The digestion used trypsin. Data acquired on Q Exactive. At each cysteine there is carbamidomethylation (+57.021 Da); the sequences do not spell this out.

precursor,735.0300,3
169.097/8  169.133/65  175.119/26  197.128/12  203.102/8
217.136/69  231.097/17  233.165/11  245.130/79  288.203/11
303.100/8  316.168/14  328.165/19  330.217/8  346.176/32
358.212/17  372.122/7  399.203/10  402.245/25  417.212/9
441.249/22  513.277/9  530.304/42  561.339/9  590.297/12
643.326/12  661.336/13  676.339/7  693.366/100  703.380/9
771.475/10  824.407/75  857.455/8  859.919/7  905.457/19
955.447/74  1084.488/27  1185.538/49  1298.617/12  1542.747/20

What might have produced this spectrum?
LMAPFTPFITEMMYQNLR
Conf.: 0.99

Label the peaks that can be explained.
AP internal at 169.097, y1 at 175.119, TE-CO internal at 203.102, a2 at 217.136, TE internal at 231.097, b2 at 245.130, y2 at 288.203, b3 at 316.168, PFT-H2O internal at 328.165, PFT internal at 346.176, PFI internal at 358.212, y3 at 402.245, APFT internal at 417.212, y4-NH3 at 513.277, y4 at 530.304, PFTPF internal at 590.297, b6-H2O at 643.326, b6 at 661.336, y5-NH3 at 676.339, y5 at 693.366, PFTPFI internal at 703.380, y6 at 824.407, b8 at 905.457, y7 at 955.447, y8 at 1084.488, y9 at 1185.538, y10 at 1298.617, y12 at 1542.747

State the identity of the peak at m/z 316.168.
That's b3 at m/z 316.168, in other words the first 3 residues (LMA), charge 1+.

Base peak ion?
m/z 693.366 is y5: the last 5 residues (YQNLR), charge 1+.